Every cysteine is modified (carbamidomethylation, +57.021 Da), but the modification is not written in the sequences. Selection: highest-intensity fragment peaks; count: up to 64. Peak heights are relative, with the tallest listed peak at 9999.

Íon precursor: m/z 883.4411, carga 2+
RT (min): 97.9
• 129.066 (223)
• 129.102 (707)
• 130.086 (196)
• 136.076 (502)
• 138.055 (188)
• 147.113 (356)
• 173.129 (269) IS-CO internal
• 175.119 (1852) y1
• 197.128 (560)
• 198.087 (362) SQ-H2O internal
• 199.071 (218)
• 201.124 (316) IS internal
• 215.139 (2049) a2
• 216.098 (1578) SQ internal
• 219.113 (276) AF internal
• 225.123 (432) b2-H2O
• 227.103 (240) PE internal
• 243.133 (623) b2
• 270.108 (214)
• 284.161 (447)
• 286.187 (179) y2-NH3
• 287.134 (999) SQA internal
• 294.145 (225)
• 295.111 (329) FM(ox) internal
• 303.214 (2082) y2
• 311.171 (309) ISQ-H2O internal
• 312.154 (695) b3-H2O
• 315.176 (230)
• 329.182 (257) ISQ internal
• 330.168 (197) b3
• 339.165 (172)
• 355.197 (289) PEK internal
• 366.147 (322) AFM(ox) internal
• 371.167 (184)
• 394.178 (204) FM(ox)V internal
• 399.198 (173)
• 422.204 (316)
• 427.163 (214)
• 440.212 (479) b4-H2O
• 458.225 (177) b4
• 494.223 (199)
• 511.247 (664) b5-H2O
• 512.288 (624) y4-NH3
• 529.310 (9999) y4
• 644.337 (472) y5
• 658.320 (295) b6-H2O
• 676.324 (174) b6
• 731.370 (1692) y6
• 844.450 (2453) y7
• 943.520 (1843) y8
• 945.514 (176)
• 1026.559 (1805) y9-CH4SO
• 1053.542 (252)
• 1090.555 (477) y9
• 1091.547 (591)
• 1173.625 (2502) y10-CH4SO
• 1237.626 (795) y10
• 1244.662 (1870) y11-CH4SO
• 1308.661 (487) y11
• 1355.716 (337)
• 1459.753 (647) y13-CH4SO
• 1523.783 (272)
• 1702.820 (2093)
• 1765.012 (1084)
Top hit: EISQAFM(ox)VLSDPEKR
Chance of being right: 0.99
Formula: C76H124N20O26S
Calculated mass: 1764.8716 Da
Share of listed intensity explained: 80%
Bonds covered: 12 of 14
Neutral mass: 1764.868 Da
Stretches of unproven order: E1-I2, P12-E13

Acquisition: This one is from Schistosoma mansoni. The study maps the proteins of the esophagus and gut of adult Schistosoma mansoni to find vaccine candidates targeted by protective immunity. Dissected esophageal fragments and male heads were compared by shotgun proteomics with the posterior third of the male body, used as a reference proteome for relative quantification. Sample conditions: material: male posterior third (back end); time: adult, 45 days after mouse infection; sex: male. The protein sample was treated with trypsin for digestion.